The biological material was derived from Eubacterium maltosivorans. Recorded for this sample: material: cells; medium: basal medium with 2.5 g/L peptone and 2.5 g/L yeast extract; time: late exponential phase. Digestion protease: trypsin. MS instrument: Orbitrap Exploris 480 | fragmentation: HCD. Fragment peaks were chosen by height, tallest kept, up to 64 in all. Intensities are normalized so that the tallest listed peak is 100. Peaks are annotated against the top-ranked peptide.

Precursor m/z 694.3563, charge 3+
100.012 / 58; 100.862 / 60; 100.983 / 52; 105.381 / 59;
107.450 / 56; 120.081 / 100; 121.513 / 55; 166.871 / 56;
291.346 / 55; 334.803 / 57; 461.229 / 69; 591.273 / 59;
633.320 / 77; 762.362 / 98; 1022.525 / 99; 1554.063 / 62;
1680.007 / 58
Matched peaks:
mz,ion
461.229,y4
633.320,y6
762.362,y7
1022.525,y9
591.273,b5
120.081,imm(F)
Leading candidate: EGYIQIQNIFLETAANEK
Probability correct: 90%
Other candidates: none
PTMs: none
Elemental formula: C93H145N23O31
Error: -0.3 ppm
Backbone bonds with an ion: 5 of 17
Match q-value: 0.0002
Protein: Rubrerythrin family protein (CPZ25_011190, A0A4P9C8N2)
Residues: 37-54